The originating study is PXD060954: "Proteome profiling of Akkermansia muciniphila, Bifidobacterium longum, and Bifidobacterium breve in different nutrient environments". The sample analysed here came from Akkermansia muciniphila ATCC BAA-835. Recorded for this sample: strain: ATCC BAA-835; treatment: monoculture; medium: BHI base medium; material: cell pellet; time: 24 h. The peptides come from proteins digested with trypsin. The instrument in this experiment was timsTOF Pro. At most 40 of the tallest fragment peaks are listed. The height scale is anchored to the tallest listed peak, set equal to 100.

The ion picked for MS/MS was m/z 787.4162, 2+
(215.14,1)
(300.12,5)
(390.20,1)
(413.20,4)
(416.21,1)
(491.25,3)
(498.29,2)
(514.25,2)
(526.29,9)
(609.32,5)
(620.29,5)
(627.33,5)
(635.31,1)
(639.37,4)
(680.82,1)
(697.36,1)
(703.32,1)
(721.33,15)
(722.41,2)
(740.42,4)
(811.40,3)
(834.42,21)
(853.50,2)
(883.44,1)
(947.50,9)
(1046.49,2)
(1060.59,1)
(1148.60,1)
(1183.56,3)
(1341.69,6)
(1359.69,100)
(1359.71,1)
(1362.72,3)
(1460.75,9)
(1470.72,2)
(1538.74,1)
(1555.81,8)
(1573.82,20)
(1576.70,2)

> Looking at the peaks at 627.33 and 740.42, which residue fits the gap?
Here the gap is 113.09, a match for leucine or isoleucine (L/I) with its residue mass of 113.08.

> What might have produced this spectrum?
LTPDSLIITETQDK (99%)

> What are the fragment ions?
1359.69: y12 | 834.42: y7 | 721.33: y6 | 526.29: internal PDSLI | 1460.75: y13 | 947.50: y8 | 1341.69: y12-18 | 627.33: b6 | 620.29: y5 | 609.32: b6-18 | 300.12: internal PDS | 413.20: internal PDSL | 639.37: internal PDSLII | 740.42: b7 | 491.25: y4 | 722.41: b7-18 | 514.25: b5 | 853.50: b8 | 703.32: y6-18 | 215.14: b2 | 390.20: y3 | 1060.59: y9

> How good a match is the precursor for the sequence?
By calculation the m/z is 787.4196, which means an error of -4.3 ppm.

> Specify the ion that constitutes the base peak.
The signal at m/z 1359.69 corresponds to y12, namely the last 12 residues (PDSLIITETQDK), charge 1+.

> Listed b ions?
b2, b5, b6, b7 and b8.